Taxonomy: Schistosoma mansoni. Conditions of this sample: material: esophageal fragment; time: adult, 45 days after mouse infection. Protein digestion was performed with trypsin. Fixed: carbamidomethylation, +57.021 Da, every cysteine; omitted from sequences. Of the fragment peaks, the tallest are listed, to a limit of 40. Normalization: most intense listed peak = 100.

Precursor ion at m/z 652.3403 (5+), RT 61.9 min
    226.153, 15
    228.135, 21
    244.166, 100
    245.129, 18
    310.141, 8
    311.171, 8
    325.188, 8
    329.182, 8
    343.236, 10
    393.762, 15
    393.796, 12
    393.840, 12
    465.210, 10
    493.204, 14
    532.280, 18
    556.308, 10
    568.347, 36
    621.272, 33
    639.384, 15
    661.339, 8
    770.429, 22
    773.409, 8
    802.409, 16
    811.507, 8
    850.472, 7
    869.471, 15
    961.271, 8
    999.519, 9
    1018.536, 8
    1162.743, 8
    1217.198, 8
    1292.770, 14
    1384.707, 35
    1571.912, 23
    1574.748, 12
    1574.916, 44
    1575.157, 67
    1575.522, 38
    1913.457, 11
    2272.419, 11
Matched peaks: 244.166 = y2, 770.429 = y6, 1384.707 = y12, 228.135 = b2, 556.308 = b5, 226.153 = y2-H2O, 850.472 = b8-NH3, 311.171 = int LNT-H2O, 329.182 = int LNT
Suggested sequence: LNLNTIPTIEEVNMYKPDGTMIHFKNPK
Probability correct: 60%
Measured neutral mass: 3256.665 Da